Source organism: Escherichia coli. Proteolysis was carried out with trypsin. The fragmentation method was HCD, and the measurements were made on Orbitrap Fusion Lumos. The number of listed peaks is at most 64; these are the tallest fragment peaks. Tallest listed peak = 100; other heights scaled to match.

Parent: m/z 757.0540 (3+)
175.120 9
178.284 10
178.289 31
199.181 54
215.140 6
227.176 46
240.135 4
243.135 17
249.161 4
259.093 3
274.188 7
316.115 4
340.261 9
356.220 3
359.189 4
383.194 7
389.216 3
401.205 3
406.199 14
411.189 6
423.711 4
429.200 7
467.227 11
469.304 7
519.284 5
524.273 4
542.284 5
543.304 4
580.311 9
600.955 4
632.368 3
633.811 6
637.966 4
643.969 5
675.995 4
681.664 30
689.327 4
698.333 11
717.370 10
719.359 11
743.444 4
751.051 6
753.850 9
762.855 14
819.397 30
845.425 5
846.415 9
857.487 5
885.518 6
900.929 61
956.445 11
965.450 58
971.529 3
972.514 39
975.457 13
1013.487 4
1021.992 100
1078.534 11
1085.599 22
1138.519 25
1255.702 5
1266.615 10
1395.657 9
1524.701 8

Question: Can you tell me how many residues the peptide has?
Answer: A total of 17 residues.

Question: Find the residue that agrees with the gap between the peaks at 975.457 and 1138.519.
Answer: Difference 163.062, in line with tyrosine (Y) (residue mass 163.063).

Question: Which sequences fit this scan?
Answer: LLLEYLEEKYEEHLYER
Confidence: confident, 99%
Runners-up: none in contention

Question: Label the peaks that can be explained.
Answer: 175.12 -> y1 | 199.18 -> a2 | 215.14 -> internal LE-CO | 227.18 -> b2 | 243.14 -> internal LE | 259.09 -> internal EE | 340.26 -> b3 | 356.22 -> internal LLE | 359.19 -> y5++ | 406.20 -> internal LEY | 423.71 -> y6++ | 467.23 -> y3 | 469.30 -> b4 | 519.28 -> internal LLEY | 580.31 -> y4 | 632.37 -> b5 | 633.81 -> y9++ | 643.97 -> y14+++ | 681.66 -> y15+++ | 689.33 -> y10-H2O++ | 698.33 -> y10++ | 717.37 -> y5 | 719.36 -> y16+++ | 751.05 -> precursor-H2O+++ | 753.85 -> y11-H2O++ | 762.86 -> y11++ | 819.40 -> y12++ | 845.43 -> b13++ | 846.42 -> y6 | 900.93 -> y13++ | 956.45 -> y14-H2O++ | 965.45 -> y14++ | 975.46 -> y7 | 1013.49 -> y15-NH3++ | 1021.99 -> y15++ | 1078.53 -> y16++ | 1138.52 -> y8 | 1266.62 -> y9 | 1395.66 -> y10 | 1524.70 -> y11